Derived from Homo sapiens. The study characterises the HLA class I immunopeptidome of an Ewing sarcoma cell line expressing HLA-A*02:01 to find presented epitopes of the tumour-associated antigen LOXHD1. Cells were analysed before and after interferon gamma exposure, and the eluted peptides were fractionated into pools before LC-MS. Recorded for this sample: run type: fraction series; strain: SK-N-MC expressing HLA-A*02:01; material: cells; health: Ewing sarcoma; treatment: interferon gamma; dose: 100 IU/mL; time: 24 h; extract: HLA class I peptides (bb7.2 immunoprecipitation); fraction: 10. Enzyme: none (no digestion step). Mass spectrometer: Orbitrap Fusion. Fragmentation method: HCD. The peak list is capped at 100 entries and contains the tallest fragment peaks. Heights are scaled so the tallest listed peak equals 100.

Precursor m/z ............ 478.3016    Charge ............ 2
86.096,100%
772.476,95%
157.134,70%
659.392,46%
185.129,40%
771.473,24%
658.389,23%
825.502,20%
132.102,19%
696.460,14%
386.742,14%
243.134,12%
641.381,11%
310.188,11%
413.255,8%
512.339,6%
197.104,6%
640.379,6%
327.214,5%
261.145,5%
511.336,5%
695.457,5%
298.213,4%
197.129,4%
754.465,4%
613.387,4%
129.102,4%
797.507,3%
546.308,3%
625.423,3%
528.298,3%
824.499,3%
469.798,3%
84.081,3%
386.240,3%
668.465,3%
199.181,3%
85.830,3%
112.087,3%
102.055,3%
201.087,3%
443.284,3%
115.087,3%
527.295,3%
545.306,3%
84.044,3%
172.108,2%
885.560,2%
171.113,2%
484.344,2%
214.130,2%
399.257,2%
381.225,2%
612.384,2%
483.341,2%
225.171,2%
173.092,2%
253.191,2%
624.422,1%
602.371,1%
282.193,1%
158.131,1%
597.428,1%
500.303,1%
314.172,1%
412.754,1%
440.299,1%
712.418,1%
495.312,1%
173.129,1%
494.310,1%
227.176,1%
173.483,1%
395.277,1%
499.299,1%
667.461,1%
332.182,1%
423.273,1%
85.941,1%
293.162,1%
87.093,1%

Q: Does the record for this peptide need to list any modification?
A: No, none to report.

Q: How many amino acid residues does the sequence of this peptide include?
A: Its length is 9 residues.

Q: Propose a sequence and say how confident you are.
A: ALLGRLAEL
Assignment confidence: 0.99

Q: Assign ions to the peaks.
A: 132.102 -> y1+ | 261.145 -> y2+ | 332.182 -> y3+ | 658.389 -> y6+ | 771.473 -> y7+ | 386.240 -> y7++ | 185.129 -> b2+ | 298.213 -> b3+ | 511.336 -> b5+ | 624.422 -> b6+ | 695.457 -> b7+ | 824.499 -> b8+ | 412.754 -> b8++ | 243.134 -> y2-H2O+ | 314.172 -> y3-H2O+ | 640.379 -> y6-H2O+ | 494.310 -> b5-NH3+ | 157.134 -> a2+ | 483.341 -> a5+ | 667.461 -> a7+ | 171.113 -> int. LG | 173.092 -> int. AE-CO | 199.181 -> int. LL-CO | 201.087 -> int. AE | 214.130 -> int. GR | 227.176 -> int. LL | 327.214 -> int. LGR | 440.299 -> int. LLGR | 84.044 -> Imm-E-H2O | 86.096 -> Imm-L/I | 102.055 -> Imm-E | 112.087 -> Imm-R-NH3

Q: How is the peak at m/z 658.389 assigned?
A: The annotation at m/z 658.389 is y6+, which stands for the last 6 residues (GRLAEL), charge 1+.

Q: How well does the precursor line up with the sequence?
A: Using the theoretical m/z of 478.3004, one obtains an error of +2.5 ppm.

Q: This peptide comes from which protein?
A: Lysine-specific demethylase 5C (KDM5C, P41229), residues 1303 to 1311.